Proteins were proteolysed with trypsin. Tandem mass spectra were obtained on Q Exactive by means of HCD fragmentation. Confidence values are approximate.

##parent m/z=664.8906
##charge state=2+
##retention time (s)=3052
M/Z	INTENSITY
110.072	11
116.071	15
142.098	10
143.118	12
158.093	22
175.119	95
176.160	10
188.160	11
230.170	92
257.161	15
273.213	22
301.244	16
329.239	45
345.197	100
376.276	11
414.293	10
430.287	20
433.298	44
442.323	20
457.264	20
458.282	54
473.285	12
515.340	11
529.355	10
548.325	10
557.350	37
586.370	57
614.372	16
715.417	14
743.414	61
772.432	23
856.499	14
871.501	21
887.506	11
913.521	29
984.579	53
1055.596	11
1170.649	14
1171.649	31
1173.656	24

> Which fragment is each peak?
* 175.119 = y1
* 473.285 = y5
* 586.370 = y6
* 715.417 = y7
* 772.432 = y8
* 871.501 = y9
* 984.579 = y10
* 345.197 = b1
* 458.282 = b2
* 557.350 = b3
* 614.372 = b4
* 743.414 = b5
* 856.499 = b6
* 913.521 = b7
* 1055.596 = b9
* 158.093 = y1-NH3
* 257.161 = y2-NH3
* 430.287 = a2
* 529.355 = a3
* 230.170 = cleaved tag

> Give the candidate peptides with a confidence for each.
[TMT6plex]-DLVGELGAAVR
How sure: 0.99

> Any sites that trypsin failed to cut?
None present.

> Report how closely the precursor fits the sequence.
The theoretical m/z is 664.8904, which gives an error of +0.3 ppm.

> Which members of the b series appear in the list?
b1, b2, b3, b4, b5, b6, b7 and b9.

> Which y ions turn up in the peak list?
y1, y5, y6, y7, y8, y9 and y10.